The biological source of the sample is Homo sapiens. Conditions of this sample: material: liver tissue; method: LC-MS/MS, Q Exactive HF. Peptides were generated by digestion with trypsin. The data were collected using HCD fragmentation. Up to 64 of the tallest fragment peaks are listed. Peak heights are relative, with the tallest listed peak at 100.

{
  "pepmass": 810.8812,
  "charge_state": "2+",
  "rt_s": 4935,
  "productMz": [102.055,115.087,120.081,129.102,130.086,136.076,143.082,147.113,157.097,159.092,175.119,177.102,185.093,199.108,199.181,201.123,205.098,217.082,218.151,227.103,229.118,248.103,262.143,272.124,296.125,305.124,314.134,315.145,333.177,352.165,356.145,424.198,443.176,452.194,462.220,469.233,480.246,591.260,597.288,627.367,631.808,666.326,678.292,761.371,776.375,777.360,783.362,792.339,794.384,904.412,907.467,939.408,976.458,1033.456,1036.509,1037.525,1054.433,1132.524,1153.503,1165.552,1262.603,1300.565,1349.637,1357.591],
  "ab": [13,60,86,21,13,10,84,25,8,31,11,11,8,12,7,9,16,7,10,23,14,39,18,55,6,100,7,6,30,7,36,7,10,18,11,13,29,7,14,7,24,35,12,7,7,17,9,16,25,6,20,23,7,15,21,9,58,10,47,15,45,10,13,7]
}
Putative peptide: (+43.01)-VESPEEIQWFADK (99%)
Molecular formula: C73H105N17O25; Calculated mass: 1619.7468 Da; Error: +0.7 ppm; Explained intensity: 62%; Cleavages seen: 12 of 12; Taxon: Homo sapiens
Fragment assignments: 147.113 (y1), 262.143 (y2), 333.177 (y3), 480.246 (y4), 666.326 (y5), 794.384 (y6), 907.467 (y7), 1036.509 (y8), 1165.552 (y9), 1262.603 (y10), 631.808 (y10^2+), 1349.637 (y11), 143.082 (b1), 272.124 (b2), 129.102 (y1-H2O), 130.086 (y1-NH3), 776.375 (y6-H2O), 777.360 (y6-NH3), 115.087 (a1), 157.097 (SP-CO internal), 185.093 (SP internal), 199.108 (PE-CO internal), 217.082 (ES internal), 227.103 (PE internal), 296.125 (ESP-H2O internal), 314.134 (ESP internal), 315.145 (QW internal), 356.145 (PEE internal), 443.176 (ESPE internal), 469.233 (PEEI internal), 597.288 (PEEIQ internal), 783.362 (PEEIQW internal), 102.055 (immonium E), 120.081 (immonium F), 159.092 (immonium W)